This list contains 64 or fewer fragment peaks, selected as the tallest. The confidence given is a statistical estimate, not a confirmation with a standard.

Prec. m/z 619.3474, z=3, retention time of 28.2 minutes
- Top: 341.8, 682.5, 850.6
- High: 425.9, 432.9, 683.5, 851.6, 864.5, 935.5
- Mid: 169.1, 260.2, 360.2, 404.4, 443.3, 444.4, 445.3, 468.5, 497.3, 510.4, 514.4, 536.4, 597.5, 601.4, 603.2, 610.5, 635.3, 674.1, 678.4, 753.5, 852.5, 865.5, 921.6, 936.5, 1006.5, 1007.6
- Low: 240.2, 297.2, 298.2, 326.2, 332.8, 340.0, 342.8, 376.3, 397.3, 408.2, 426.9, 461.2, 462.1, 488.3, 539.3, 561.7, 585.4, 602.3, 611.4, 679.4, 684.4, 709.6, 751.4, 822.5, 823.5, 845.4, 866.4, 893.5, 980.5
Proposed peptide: LPEVAPAEGAAPAPAAPAKK
Chance of being right: 99%
Precursor mass error: +0.0 ppm; Share of listed intensity explained: 68%; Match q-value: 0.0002; Residues whose order the peaks leave open: L1-P2, E3-V4, P6-A7, E8-G9, P17-K20
Fragment annotation:
ion	m/z
y9	850.6
y7	682.5
y7++	341.8
b9	864.5
y9 13C	851.6
y9++	425.9
y7 13C	683.5
b9++	432.9
b10	935.5
b9 13C	865.5
y4	443.3
b11	1006.5
y8	753.5
b5	510.4
b7	678.4
b10++	468.5
y15++	674.1
b10 13C	936.5
b11 13C	1007.6
y11++ or y5-NH3	497.3
y4 13C	444.4
y5	514.4
y10	921.6
y18++	823.5
b7 13C	679.4
y16++	709.6
y6	585.4
y10++	461.2

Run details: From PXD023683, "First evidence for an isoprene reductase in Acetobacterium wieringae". Sample conditions: organism: enrichment culture (Acetobacterium wieringae and Comamonas sp.); material: cells; medium: H2/bicarbonate minimal medium; treatment: no isoprene; time: 10 days. Proteins were digested with trypsin. Instrument: Orbitrap Fusion Lumos; fragmentation: HCD. Fragment tolerance: 0.5 m/z.